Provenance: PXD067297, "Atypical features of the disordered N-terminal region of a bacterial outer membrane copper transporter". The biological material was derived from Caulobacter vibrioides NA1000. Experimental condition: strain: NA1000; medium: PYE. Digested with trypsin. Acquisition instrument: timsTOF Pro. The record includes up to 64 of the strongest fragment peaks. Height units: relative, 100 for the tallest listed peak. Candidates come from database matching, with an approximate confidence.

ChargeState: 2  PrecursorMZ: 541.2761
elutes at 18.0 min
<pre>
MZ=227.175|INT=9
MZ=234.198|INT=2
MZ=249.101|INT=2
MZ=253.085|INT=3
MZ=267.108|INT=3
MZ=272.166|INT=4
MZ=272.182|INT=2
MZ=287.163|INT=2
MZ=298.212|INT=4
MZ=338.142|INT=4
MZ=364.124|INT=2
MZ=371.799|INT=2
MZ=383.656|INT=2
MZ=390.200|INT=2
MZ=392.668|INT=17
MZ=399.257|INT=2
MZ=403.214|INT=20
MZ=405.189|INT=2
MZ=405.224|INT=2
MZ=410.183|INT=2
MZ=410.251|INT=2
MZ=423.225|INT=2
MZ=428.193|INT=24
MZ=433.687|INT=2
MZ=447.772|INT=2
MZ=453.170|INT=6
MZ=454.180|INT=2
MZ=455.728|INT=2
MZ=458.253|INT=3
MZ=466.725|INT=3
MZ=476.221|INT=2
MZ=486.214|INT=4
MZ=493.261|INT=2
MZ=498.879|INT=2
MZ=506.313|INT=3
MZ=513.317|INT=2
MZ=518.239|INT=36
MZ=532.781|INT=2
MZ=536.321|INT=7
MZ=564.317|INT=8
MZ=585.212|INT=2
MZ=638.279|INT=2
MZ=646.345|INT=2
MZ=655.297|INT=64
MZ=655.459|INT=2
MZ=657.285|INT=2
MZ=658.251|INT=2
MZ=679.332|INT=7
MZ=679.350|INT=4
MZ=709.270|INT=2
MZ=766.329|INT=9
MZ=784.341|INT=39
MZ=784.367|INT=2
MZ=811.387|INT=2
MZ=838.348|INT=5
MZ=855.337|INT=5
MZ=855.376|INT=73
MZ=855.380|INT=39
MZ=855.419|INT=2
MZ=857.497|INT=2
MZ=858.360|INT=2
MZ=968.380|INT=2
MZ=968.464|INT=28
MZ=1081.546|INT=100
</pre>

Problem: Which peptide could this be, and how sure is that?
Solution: LIAEHDMPR [99%]

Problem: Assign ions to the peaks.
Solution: y2 at 272.166; y3 at 403.214; y4 at 518.239; y5 at 655.297; y6 at 784.341; y6 2+ at 392.668; y7 at 855.376; y7 2+ at 428.193; y8 at 968.464; b2 at 227.175; b3 at 298.212; b5 at 564.317; b6 at 679.332; y5-NH3 at 638.279; y6-H2O at 766.329; y7-NH3 at 838.348; y8-NH3 2+ at 476.221; a5 at 536.321; p at 1081.546; int. EH at 267.108; int. AEHD at 453.170

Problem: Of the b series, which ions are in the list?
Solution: b2, b3, b5 and b6.

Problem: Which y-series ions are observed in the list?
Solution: y2, y3, y4, y5, y6, y7 and y8.

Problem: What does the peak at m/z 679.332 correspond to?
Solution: The signal at m/z 679.332 is annotated b6: the first 6 residues (LIAEHD), charge 1+.